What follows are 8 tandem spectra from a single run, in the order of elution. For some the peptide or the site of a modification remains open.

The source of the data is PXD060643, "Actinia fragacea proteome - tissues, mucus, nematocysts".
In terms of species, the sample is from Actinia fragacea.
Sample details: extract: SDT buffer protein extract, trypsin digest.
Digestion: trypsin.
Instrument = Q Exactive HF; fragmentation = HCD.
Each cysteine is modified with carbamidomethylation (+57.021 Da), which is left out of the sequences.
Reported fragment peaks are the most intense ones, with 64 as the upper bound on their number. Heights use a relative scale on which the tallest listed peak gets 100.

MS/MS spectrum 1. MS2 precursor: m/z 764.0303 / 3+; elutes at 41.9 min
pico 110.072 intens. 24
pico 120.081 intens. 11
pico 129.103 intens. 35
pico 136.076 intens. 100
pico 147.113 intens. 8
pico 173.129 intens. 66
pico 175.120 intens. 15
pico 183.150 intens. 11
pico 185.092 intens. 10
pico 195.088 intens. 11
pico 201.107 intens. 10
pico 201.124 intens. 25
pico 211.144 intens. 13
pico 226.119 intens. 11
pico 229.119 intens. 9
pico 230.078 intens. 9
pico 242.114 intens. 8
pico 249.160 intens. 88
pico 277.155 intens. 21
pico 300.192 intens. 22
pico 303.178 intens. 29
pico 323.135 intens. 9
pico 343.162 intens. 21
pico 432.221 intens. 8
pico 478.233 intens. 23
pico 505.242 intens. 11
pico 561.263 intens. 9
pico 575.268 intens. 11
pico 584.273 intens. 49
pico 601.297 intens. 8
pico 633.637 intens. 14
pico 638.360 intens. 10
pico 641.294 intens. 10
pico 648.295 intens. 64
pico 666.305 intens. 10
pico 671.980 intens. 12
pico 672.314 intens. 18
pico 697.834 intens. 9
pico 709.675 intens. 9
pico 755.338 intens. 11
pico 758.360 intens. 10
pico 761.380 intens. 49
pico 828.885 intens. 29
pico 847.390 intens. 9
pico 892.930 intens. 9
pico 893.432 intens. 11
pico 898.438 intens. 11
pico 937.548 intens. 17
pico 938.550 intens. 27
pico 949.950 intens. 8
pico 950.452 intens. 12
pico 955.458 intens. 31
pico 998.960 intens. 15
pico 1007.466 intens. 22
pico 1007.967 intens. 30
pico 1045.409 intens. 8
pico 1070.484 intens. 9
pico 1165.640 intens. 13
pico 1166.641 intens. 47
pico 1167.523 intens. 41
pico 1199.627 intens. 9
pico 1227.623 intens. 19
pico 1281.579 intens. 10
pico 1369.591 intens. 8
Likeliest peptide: YLN(deam)NKFDLNPDGHLSEEQR
Match confidence: 35%
Alternative assignments: YLNN(deam)KFDLNPDGHLSEEQR, 30%
Too few site-determining ions to place the modification firmly.
Matched peaks (top candidate): 136.076: imm Y, 249.160: a(2), 173.129: int(LS-CO), 648.295: y(5), 761.380: y(6), 584.273: y(10)++, 955.458: y(8), 1007.967: y(17)++ 13C, 828.885: y(14)++, 303.178: y(2), 201.124: int(LS), 110.072: imm H, 478.233: y(8)++, 1007.466: y(17)++, 277.155: b(2), 343.162: int(LN(deam)N), 672.314: y(17)+++ 13C, 175.120: y(1), 998.960: y(17)-NH3++, 633.637: y(16)+++, 950.452: y(16)++ 13C, 671.980: y(17)+++, 893.432: y(15)++ 13C, 575.268: y(10)-H2O++, 195.088: int(GH), 898.438: y(7), 505.242: int(N(deam)NKF), 120.081: imm F, 641.294: y(11)++, 1281.579: y(11), 758.360: p-NH3+++, 561.263: y(4), 697.834: y(12)++, 229.119: int(LN(deam)), 1070.484: y(9), 230.078: int(N(deam)N), 892.930: y(15)++, 709.675: y(18)+++, 949.950: y(16)++, 432.221: y(3)

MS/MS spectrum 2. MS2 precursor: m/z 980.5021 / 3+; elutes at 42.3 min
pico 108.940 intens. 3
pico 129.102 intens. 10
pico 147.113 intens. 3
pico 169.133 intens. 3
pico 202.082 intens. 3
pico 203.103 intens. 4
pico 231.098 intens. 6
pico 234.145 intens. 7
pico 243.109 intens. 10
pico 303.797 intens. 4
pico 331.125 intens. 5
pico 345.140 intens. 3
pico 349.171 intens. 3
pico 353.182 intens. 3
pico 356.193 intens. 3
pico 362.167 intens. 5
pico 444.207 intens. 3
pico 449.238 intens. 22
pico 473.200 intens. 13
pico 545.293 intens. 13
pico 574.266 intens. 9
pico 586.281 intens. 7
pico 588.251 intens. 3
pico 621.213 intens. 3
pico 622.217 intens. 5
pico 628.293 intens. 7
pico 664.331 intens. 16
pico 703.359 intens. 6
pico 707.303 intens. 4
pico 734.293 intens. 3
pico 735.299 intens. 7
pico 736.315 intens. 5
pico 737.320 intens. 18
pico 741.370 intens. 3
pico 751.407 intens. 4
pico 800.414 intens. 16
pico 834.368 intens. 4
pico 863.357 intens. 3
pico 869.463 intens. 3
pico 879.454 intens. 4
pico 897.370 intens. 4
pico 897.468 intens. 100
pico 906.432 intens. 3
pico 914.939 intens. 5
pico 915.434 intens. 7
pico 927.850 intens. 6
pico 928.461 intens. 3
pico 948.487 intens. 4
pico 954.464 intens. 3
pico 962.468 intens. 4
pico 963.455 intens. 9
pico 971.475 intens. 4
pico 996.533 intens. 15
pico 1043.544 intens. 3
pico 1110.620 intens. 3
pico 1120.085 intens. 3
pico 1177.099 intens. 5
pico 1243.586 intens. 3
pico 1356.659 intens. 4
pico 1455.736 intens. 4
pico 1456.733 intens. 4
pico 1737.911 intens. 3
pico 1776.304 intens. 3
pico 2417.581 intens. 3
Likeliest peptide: TENQINSNTAKPSISN(deam)EIVPPSAPVDSK isolated at M+1
Match confidence: 45%
Alternative assignments: TENQINSNTAKPSISNEIVPPSAPVDSK isolated at M+2, 35%; TENQINSN(deam)TAKPSISNEIVPPSAPVDSK isolated at M+1, 5%
The 1 Da shift has two readings: isotope or deamidation.
Matched peaks (top candidate): 897.468: y(9), 449.238: y(9)++, 800.414: y(8), 996.533: y(10), 473.200: b(4), 545.293: y(5), 129.102: y(1)-H2O, 243.109: int(NQ), 963.455: b(18)-NH3++, 234.145: y(2), 915.434: b(17)++, 586.281: b(5), 231.098: b(2), 703.359: y(7), 1177.099: y(23)++, 203.103: a(2), 879.454: y(9)-H2O, 353.182: int(PPSA), 345.140: b(3), 202.082: int(NS), 1737.911: y(17), 906.432: b(17)-H2O++, 741.370: b(14)-NH3++, 147.113: y(1), 356.193: int(NQI), 1120.085: y(22)++, 349.171: y(3)

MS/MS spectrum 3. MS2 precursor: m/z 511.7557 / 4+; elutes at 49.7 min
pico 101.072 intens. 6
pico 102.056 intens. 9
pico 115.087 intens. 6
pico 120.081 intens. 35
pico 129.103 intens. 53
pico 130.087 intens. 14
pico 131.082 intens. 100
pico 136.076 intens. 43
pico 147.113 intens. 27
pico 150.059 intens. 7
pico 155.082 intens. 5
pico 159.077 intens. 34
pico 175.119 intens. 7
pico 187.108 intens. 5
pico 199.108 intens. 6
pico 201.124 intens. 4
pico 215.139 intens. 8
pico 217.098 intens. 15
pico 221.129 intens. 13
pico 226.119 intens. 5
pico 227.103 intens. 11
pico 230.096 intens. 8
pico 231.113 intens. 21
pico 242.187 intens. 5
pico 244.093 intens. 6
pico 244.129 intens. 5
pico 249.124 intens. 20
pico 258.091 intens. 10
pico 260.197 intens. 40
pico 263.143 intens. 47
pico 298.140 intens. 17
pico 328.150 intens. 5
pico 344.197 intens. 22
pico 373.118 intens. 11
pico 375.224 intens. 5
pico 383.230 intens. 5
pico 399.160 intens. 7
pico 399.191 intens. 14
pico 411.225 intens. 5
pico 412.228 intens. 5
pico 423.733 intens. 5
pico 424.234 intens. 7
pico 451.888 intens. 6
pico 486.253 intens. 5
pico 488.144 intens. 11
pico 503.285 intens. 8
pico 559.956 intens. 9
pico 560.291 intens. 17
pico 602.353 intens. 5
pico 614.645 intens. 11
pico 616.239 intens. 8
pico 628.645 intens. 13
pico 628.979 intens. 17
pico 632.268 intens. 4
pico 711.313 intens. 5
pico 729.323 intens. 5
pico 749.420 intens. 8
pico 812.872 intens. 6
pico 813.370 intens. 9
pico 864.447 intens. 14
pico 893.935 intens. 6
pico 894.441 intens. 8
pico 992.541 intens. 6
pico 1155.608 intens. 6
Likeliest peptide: SAPCDDKIYKDFVQDLK isolated at M+2
Match confidence: 99%
Alternative assignments: none
Modified residues: only the fixed ones; Share of listed intensity explained: 60%
Matched peaks: 131.082: a(2), 129.103: y(1)-H2O, 136.076: imm Y, 260.197: y(2), 120.081: imm F, 159.077: b(2), 147.113: y(1), 628.979: y(15)+++ 13C, 130.087: y(1)-NH3, 864.447: y(7), 628.645: y(15)+++, 488.144: int(PCDD), 373.118: int(PCD), 258.091: int(PC), 616.239: int(PCDDK), 894.441: y(14)++ 13C, 230.096: int(PC-CO), 503.285: y(4), 749.420: y(6), 893.935: y(14)++, 101.072: imm Q, 244.093: int(QD), 992.541: y(8), 1155.608: y(9), 602.353: y(5), 244.129: int(DK), 242.187: y(2)-H2O, 375.224: y(3), 729.323: int(PCDDKI), 486.253: y(4)-NH3

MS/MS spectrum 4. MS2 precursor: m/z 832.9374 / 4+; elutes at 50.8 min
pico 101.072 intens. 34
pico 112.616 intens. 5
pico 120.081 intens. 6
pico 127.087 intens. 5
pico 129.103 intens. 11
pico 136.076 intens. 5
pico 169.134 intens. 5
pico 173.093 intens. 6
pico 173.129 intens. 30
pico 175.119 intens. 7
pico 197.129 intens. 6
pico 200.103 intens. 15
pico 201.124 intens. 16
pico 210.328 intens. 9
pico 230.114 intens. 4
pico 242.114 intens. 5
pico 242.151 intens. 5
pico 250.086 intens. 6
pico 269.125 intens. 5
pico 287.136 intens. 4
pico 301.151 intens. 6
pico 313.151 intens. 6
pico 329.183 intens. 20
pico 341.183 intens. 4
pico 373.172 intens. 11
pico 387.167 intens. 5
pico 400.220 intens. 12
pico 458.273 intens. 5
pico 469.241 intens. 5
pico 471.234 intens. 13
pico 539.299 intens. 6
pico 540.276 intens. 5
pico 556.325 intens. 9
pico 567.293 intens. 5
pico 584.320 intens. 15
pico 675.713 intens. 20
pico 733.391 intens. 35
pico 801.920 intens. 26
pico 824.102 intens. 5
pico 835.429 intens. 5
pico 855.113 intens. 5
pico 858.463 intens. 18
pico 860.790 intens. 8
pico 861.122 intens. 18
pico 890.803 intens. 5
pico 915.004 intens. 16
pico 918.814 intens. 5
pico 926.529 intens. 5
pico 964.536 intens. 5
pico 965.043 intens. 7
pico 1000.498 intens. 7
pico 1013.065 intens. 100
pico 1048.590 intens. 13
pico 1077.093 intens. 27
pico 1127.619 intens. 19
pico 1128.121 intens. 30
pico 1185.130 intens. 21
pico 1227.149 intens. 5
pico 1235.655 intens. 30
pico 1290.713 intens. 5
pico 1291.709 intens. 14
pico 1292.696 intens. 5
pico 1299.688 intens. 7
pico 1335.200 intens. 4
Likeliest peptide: SLQASATAQTDTGAPVIIHPGRNDEAPIEIVR isolated at M+1
Match confidence: 98%
Alternative assignments: none
Modified residues: none; Share of listed intensity explained: 74%
Matched peaks: 1013.065: y(18)++, 733.391: y(13)++, 101.072: imm Q, 173.129: a(2), 1128.121: y(21)++ 13C, 1235.655: y(23)++, 1077.093: y(20)++, 801.920: y(14)++, 1185.130: y(22)++, 329.183: b(3), 675.713: y(18)+++, 1127.619: y(21)++, 858.463: y(15)++, 201.124: b(2), 915.004: y(16)++, 200.103: int(QA), 1048.590: y(19)++, 400.220: b(4), 175.119: y(1), 965.043: y(17)++ 13C, 1000.498: b(21)-NH3++, 1299.688: y(24)++, 301.151: int(TAQ), 173.093: int(AT), 197.129: int(PV), 469.241: b(5)-H2O, 242.151: int(LQ), 824.102: y(23)+++, 540.276: b(6)-H2O, 926.529: y(8), 964.536: y(17)++, 1227.149: y(23)-NH3++, 169.134: int(PV-CO), 269.125: int(QAS-H2O), 1335.200: y(25)++, 230.114: int(QT), 287.136: int(QAS)

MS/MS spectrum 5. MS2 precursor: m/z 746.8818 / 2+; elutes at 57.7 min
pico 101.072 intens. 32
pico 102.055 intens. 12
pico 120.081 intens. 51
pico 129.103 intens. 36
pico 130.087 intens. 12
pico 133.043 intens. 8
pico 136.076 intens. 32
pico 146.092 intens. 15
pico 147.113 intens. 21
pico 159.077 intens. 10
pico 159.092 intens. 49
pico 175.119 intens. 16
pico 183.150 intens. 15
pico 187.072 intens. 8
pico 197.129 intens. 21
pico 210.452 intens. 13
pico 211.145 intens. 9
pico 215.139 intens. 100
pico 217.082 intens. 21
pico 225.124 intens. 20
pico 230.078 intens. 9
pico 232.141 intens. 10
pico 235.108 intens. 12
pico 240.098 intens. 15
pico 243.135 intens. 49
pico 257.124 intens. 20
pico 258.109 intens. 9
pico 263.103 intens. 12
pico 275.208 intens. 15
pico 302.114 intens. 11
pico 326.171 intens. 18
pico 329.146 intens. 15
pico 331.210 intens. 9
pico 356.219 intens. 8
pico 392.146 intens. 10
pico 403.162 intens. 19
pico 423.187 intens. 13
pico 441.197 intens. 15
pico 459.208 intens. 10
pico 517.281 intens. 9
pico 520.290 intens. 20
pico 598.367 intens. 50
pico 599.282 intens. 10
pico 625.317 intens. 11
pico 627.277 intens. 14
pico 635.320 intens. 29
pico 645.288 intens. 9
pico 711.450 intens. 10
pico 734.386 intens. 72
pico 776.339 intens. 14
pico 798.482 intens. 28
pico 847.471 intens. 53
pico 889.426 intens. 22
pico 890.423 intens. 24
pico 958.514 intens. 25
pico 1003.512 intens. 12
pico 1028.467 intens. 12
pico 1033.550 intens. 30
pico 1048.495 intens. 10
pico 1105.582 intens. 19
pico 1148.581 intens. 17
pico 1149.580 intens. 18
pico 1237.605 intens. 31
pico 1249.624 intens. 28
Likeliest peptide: ELTDWIVDNMKK isolated at M+1
Match confidence: 99%
Alternative assignments: none
Modified residues: none; Share of listed intensity explained: 55%
Matched peaks: 215.139: a(2), 734.386: y(6), 847.471: y(7), 159.092: imm W, 243.135: b(2), 129.103: y(1)-H2O, 1033.550: y(8), 635.320: y(5), 1249.624: y(10), 217.082: int(TD), 147.113: y(1), 225.124: b(2)-H2O, 520.290: y(4), 403.162: int(TDW), 326.171: b(3)-H2O, 1149.580: y(9) 13C, 1148.581: y(9), 441.197: b(4)-H2O, 275.208: y(2), 329.146: int(VDN), 627.277: b(5)-H2O, 130.087: y(1)-NH3, 102.055: a(1), 625.317: y(10)++, 302.114: int(DW), 459.208: b(4), 517.281: y(8)++, 645.288: b(5), 230.078: int(DN)

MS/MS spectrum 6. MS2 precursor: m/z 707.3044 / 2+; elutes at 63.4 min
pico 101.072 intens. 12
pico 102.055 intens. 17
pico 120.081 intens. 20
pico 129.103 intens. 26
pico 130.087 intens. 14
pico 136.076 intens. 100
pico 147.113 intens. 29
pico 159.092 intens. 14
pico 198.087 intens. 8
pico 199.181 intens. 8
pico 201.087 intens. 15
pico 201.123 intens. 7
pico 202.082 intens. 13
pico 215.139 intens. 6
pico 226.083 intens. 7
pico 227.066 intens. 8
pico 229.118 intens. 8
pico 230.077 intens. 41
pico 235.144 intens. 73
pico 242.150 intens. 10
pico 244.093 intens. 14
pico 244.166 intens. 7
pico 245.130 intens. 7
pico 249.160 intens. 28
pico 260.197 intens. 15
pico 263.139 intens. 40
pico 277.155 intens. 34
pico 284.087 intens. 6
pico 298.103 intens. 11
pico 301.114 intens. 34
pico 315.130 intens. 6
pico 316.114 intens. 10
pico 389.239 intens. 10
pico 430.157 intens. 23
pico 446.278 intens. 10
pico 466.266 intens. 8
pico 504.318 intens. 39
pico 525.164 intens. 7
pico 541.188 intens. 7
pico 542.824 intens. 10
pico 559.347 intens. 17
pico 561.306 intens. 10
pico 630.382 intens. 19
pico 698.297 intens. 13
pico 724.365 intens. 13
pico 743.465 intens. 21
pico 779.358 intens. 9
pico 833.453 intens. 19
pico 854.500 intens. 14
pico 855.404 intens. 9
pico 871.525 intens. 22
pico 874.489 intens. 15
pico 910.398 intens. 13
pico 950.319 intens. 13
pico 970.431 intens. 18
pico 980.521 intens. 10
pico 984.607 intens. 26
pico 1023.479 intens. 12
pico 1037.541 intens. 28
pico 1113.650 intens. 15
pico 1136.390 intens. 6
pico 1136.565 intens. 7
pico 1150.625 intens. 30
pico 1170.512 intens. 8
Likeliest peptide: QDAEDMYDWLK
Match confidence: 99%
Alternative assignments: none
Modified residues: none; Share of listed intensity explained: 35%
Matched peaks: 136.076: imm Y, 147.113: y(1), 129.103: y(1)-H2O, 970.431: y(7), 102.055: imm E, 260.197: y(2), 159.092: imm W, 130.087: y(1)-NH3, 244.093: b(2), 950.319: b(8)-H2O, 698.297: p-H2O++, 724.365: y(5), 101.072: a(1), 298.103: b(3)-NH3, 446.278: y(3), 561.306: y(4), 316.114: int(DAE), 855.404: y(6), 227.066: b(2)-NH3, 1170.512: y(9), 226.083: b(2)-H2O, 541.188: b(5)-H2O, 525.164: int(DMYD), 315.130: b(3), 1136.390: b(9)-H2O

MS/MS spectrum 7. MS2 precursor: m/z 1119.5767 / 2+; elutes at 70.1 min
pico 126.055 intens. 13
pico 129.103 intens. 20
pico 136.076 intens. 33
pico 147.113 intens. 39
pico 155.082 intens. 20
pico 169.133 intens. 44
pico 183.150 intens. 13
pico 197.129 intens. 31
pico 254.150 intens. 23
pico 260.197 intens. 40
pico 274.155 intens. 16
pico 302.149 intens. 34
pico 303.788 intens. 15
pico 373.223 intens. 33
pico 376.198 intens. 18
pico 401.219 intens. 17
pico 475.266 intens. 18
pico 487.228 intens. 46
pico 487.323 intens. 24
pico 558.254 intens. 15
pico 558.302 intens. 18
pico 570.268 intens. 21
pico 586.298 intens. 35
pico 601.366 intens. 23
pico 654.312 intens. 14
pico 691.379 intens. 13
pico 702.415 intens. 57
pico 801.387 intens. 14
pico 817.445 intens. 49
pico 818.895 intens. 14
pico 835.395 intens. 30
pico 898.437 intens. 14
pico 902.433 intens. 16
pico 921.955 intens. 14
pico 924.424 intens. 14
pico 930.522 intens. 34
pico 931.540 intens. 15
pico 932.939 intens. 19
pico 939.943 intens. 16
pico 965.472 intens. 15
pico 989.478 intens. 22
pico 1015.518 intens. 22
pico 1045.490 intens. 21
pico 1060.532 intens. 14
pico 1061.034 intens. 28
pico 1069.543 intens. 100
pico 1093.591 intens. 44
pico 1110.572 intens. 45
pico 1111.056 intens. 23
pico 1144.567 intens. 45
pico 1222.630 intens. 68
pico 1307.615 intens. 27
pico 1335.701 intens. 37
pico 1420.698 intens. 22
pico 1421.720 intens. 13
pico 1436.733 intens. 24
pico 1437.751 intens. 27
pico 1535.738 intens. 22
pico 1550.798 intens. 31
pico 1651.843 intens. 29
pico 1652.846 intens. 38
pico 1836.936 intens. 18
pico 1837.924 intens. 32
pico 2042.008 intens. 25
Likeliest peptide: VPGFGQTNTIEYLDTNNLIK isolated at M+1
Match confidence: 99%
Alternative assignments: none
Modified residues: none; Share of listed intensity explained: 73%
Matched peaks: 1069.543: y(19)++, 1222.630: y(10), 702.415: y(6), 817.445: y(7), 487.228: int(PGFGQ), 1110.572: p-NH3++, 1144.567: b(11), 1093.591: y(9), 169.133: a(2), 260.197: y(2), 147.113: y(1), 1652.846: y(14) 13C, 1335.701: y(11), 586.298: b(6), 302.149: int(PGF), 930.522: y(8), 373.223: a(4), 136.076: imm Y, 1837.924: y(16) 13C, 197.129: b(2), 1550.798: y(13), 1651.843: y(14), 1061.034: y(19)-NH3++, 1307.615: b(12), 487.323: y(4), 601.366: y(5), 254.150: b(3), 1015.518: b(10), 1535.738: b(14), 1420.698: b(13), 129.103: y(1)-H2O, 155.082: int(PG), 558.302: a(6), 1836.936: y(16), 401.219: b(4), 902.433: b(9), 801.387: b(8), 1060.532: y(19)-H2O++

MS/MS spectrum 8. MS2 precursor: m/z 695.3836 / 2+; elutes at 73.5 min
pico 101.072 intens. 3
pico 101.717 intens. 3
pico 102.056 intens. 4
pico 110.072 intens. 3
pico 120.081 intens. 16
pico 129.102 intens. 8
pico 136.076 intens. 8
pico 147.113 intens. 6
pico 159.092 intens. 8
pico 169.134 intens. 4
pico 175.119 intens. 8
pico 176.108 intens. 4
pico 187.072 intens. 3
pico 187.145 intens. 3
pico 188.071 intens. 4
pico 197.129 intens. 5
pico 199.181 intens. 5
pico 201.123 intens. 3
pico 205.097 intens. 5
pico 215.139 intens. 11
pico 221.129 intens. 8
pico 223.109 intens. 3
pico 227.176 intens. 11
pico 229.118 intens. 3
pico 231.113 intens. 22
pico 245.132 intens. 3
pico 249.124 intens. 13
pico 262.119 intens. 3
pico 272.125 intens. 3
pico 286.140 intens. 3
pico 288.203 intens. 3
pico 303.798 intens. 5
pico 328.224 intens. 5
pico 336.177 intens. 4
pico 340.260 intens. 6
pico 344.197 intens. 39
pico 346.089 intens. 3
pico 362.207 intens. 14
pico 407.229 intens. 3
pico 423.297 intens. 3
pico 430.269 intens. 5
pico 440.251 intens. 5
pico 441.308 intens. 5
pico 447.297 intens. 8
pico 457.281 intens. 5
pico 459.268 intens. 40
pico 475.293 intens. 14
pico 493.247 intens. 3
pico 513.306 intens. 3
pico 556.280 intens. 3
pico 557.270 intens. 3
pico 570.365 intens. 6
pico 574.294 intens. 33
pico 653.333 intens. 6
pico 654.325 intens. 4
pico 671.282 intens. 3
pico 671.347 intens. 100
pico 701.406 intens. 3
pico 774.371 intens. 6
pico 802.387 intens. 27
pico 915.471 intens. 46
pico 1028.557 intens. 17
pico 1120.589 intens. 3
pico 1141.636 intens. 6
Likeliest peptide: FTLLLMPN(deam)GNIR
Match confidence: 99%
Alternative assignments: none
Modified residues: deamidation on N8; Share of listed intensity explained: 79%
Matched peaks: 671.347: y(6), 915.471: y(8), 459.268: y(4), 344.197: b(3)-H2O, 574.294: y(5), 802.387: y(7), 231.113: b(2)-H2O, 1028.557: y(9), 120.081: imm F, 475.293: b(4), 362.207: b(3), 249.124: b(2), 227.176: int(LL), 215.139: int(TL), 221.129: a(2), 175.119: y(1), 447.297: a(4), 340.260: int(LLL), 570.365: b(5)-H2O, 1141.636: y(10), 328.224: int(TLL), 457.281: b(4)-H2O, 199.181: int(LL-CO), 197.129: int(TL-H2O), 441.308: int(TLLL), 336.177: y(6)++, 654.325: y(6)-NH3, 245.132: int(LM), 288.203: y(2), 557.270: y(5)-NH3, 187.145: int(TL-CO), 701.406: b(6)-H2O